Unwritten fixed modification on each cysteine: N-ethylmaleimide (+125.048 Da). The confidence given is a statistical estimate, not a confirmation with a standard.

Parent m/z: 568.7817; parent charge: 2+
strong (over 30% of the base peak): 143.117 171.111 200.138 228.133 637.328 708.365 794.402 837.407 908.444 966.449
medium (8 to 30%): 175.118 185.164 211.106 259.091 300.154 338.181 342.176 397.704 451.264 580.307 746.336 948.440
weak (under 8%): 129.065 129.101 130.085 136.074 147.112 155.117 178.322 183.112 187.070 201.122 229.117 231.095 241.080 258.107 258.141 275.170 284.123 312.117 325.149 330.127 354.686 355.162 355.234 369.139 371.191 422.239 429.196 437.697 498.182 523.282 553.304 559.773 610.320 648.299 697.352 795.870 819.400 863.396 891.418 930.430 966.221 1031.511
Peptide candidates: {"AVEEAGELYR": "99%"}
Modifications: none; Chemical formula: C49H77N13O18; Precursor error: -1.9 ppm; Intensity explained: 60%; Bond coverage: 8 of 9; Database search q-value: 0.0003
Peak labels:
966.449  y8
143.117  a2
837.407  y7
708.365  y6
637.328  y5
171.111  b2
451.264  y3
300.154  b3
948.440  y8-H2O
338.181  y2
175.118  y1
580.307  y4
259.091  EE internal
211.106  VE-H2O internal
312.117  EEA-H2O internal
330.127  EEA internal
241.080  EE-H2O internal
819.400  y7-H2O
429.196  b4
187.070  GE internal
559.773  precursor-H2O^2
258.107  EAG internal
229.117  VE internal
136.074  Y immonium
231.095  EE-CO internal
201.122  VE-CO internal
354.686  y6^2
371.191  AGEL internal
129.065  AG internal

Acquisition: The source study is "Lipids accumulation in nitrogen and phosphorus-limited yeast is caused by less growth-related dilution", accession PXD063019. Species in the dataset: Yarrowia lipolytica and Rhodotorula toruloides. Sample conditions: strain: IFO0880; material: cells; method: label-free data-dependent acquisition, Orbitrap Fusion Lumos. The protease used was trypsin. How were the ions fragmented? By HCD.